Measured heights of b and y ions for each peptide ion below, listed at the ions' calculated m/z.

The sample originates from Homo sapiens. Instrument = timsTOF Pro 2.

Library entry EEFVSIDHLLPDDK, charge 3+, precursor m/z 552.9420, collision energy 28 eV
  moz=474.22 i=45 ion=y4
  moz=533.28 i=47 ion=y9^2+
  moz=576.80 i=97 ion=y10^2+
  moz=587.30 i=78 ion=y5
  moz=626.33 i=84 ion=y11^2+
  moz=699.87 i=86 ion=y12^2+
  moz=700.39 i=50 ion=y6
  moz=764.39 i=100 ion=y13^2+
  moz=837.45 i=59 ion=y7
  moz=952.47 i=45 ion=y8
  moz=1152.59 i=55 ion=y10

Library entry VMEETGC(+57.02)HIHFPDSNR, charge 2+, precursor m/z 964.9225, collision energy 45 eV
  moz=588.27 i=65 ion=y5
  moz=735.34 i=46 ion=y6
  moz=872.40 i=100 ion=y7
  moz=944.36 i=47 ion=b8
  moz=1057.44 i=66 ion=b9
  moz=1194.50 i=7 ion=b10
  moz=1341.57 i=31 ion=b11
  moz=1640.68 i=6 ion=b14

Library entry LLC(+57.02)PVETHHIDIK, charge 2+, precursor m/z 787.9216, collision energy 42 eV
  moz=375.22 i=72 ion=y3
  moz=387.21 i=100 ion=b3
  moz=583.33 i=33 ion=b5
  moz=625.37 i=61 ion=y5
  moz=762.43 i=65 ion=y6
  moz=863.47 i=85 ion=y7
  moz=992.52 i=85 ion=y8
  moz=1091.58 i=40 ion=y9
  moz=1188.64 i=64 ion=y10
  moz=1315.65 i=45 ion=b11

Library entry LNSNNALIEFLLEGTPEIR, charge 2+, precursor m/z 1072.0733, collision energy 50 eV
  moz=514.30 i=65 ion=y4
  moz=543.25 i=73 ion=b5
  moz=614.29 i=36 ion=b6
  moz=615.35 i=75 ion=y5
  moz=672.37 i=82 ion=y6
  moz=727.37 i=18 ion=b7
  moz=801.41 i=95 ion=y7
  moz=840.46 i=51 ion=b8
  moz=914.49 i=87 ion=y8
  moz=1027.58 i=69 ion=y9
  moz=1116.57 i=74 ion=b10
  moz=1229.65 i=34 ion=b11
  moz=1303.69 i=100 ion=y11
  moz=1416.77 i=63 ion=y12
  moz=1529.86 i=42 ion=y13
  moz=1600.89 i=34 ion=y14